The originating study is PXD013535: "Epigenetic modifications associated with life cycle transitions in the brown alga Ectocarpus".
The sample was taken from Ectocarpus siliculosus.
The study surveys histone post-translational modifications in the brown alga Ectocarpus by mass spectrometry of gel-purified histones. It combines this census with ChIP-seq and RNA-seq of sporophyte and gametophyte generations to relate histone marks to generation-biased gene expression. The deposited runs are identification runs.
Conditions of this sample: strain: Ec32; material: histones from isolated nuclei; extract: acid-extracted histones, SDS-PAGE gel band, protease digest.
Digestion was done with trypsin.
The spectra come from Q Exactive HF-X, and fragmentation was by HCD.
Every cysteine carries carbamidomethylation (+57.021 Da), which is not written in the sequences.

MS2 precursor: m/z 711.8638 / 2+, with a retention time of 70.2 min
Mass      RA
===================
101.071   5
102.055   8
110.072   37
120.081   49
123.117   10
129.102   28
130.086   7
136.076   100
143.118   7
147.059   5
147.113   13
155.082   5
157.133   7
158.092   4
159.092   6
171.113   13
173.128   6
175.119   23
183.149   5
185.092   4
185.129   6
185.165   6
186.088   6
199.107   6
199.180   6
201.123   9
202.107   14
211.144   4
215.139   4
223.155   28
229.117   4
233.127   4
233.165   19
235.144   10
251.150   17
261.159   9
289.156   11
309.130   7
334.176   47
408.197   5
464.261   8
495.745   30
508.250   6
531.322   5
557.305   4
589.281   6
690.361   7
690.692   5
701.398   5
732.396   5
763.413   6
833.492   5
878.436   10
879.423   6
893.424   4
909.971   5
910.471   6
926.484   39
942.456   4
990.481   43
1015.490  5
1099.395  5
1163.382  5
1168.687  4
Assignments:
175.119: y1
893.424: y7
990.481: y8
495.745: y8²⁺
171.113: b2
334.176: b3
158.092: y1-NH3
926.484: y8-CH4SO
143.118: a2
101.071: Q immonium
136.076: Y immonium
159.092: W immonium
Best match: GLYVPGQM[+15.9949]WLSR 90%
Modified residues: oxidation on M8
Elemental formula: C65H99N17O17S
Theoretical neutral mass: 1421.7126 Da
Backbone bonds with an ion: 5 of 11
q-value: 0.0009
Source protein: Signal peptidase complex catalytic subunit SEC11 (Sec11, D8LRQ0)
Protein's organism: Ectocarpus siliculosus
Precursor neutral mass: 1421.713 Da
Residues whose order the peaks leave open: G1-L2, G6-S11